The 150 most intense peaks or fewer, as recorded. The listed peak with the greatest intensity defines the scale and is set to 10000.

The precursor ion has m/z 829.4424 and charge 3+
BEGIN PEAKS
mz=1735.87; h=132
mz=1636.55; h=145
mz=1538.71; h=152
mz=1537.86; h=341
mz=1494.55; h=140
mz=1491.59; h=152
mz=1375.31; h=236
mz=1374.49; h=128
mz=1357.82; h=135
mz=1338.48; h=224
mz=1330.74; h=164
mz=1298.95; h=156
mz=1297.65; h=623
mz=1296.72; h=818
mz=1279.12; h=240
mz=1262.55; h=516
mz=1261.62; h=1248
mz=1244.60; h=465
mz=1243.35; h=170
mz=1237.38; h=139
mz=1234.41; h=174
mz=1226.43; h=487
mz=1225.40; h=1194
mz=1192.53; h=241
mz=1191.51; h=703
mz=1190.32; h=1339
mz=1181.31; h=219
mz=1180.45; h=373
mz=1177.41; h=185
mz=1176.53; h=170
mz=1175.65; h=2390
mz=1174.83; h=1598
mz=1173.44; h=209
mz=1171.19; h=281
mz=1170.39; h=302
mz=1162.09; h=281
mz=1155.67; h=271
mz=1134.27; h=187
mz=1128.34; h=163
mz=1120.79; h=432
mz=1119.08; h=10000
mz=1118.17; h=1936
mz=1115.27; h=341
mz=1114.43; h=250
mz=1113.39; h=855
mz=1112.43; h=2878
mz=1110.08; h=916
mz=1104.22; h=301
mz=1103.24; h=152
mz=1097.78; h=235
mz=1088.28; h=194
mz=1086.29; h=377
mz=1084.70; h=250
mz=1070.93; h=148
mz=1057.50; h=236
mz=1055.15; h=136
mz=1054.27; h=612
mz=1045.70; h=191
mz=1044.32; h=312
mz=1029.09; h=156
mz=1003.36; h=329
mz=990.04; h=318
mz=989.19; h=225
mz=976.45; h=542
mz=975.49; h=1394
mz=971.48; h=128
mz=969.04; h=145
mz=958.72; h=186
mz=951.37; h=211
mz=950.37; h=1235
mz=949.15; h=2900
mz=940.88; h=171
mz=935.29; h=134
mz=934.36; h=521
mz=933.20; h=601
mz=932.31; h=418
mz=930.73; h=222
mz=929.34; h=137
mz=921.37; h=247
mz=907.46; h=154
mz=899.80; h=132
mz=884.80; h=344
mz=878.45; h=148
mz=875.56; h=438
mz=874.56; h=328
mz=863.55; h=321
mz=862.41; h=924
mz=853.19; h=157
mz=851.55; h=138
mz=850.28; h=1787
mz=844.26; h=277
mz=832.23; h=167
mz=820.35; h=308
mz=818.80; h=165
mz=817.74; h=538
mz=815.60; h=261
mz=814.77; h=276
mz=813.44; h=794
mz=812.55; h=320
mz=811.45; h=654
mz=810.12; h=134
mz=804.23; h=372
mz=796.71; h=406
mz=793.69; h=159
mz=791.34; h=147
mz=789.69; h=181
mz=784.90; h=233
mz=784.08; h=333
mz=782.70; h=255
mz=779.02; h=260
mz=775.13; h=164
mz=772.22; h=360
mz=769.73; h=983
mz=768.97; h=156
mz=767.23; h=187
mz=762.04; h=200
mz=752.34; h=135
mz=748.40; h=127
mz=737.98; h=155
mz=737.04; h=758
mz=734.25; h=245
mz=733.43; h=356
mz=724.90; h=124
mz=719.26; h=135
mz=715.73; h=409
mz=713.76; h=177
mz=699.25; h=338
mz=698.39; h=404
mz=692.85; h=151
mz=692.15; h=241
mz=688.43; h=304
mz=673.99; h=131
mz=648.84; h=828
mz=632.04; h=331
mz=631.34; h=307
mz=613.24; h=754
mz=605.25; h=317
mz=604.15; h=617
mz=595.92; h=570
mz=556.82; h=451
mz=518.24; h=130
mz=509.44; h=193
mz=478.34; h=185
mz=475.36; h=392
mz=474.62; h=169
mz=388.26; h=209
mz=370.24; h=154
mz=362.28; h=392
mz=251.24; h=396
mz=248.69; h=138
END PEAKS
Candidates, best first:
1. HLEEIDIVYLASQIEESEKLK (high)
Mods: none | Chemical formula: C111H180N26O38 | Mass error: +4.1 ppm | Intensity explained: 39% | Backbone bonds with an ion: 12 of 20 | From protein: Exopolysaccharide biosynthesis polyprenyl glycosylphosphotransferase (C8U37_106172, A0A2T5IMJ7) | Position in protein: 182-202 | Residues the ladder does not order: E3-D6, S12-Q13, E16-E18, K19-K21
Labelled peaks: 388.26 = y3; 595.92 = y10 2+; 613.24 = b10 2+; 631.34 = y11 2+; 648.84 = b11 2+; 733.43 = y6; 769.73 = y13 2+; 844.26 = y7-H2O; 850.28 = b7; 862.41 = y7; 863.55 = y7 isotope; 875.56 = y15 2+; 949.15 = b8; 975.49 = y8; 976.45 = y8 isotope; 1110.08 = y19-NH3 2+ or y19-H2O 2+; 1112.43 = b9; 1113.39 = b9 isotope; 1118.17 = y19 2+; 1174.83 = y20 2+; 1190.32 = y10; 1191.51 = y10 isotope; 1225.40 = b10; 1226.43 = b10 isotope; 1261.62 = y11; 1262.55 = y11 isotope; 1296.72 = b11; 1297.65 = b11 isotope; 1537.86 = y13; 1538.71 = y13 isotope

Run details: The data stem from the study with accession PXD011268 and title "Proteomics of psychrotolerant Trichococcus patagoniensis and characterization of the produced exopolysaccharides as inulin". Derived from Trichococcus patagoniensis. Experimental condition: strain: DSM 18806T; material: cells; treatment: growth at 30 °C; extract: French press lysate, in-gel tryptic digest; fraction: gel slice b. Proteins were subjected to digestion with trypsin. Run on LTQ Orbitrap, fragmented with CID. Fragment m/z values are accurate only to about 0.5.